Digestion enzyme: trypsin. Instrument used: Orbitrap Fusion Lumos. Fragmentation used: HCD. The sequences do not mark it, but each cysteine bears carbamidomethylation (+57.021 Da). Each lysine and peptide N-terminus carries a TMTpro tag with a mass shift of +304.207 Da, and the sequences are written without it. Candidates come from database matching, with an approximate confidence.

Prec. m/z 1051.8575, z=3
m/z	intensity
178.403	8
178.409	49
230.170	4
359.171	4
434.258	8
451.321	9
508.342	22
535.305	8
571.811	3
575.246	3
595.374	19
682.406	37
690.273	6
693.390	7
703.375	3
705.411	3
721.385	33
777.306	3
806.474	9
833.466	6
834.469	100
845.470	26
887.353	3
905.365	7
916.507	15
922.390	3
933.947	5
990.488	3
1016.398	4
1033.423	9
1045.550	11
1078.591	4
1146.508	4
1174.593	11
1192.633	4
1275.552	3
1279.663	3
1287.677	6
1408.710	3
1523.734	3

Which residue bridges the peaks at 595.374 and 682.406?
A residue mass of 87.032, that of serine (S), matches the observed gap of 87.032.

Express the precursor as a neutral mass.
Mass (neutral) 3152.551 Da, computed as (m/z − 1.00728) × 3.

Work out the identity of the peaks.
{"359.17": "int(PFN)", "434.26": "b1+", "451.32": "y1+", "508.34": "y2+", "535.31": "b2+", "575.25": "int(PFNSE)", "595.37": "y3+", "682.41": "y4+", "690.27": "int(PFNSED)", "693.39": "a3+", "703.38": "b3-H2O+", "721.39": "b3+", "806.47": "a4+", "834.47": "b4+", "845.47": "y5+", "916.51": "y6+", "1045.55": "y7+", "1078.59": "b6+", "1174.59": "y8+", "1192.63": "b7+", "1279.66": "b8+", "1287.68": "y9+", "1408.71": "b9+", "1523.73": "b10+"}

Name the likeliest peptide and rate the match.
ETWIPFNSEDSQQLEEAYSSGK
Posterior probability: 0.99

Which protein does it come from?
Triacylglycerol hydrolase DDHD2 (DDHD2, O94830), residues 54 to 75.

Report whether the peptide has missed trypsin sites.
No missed sites.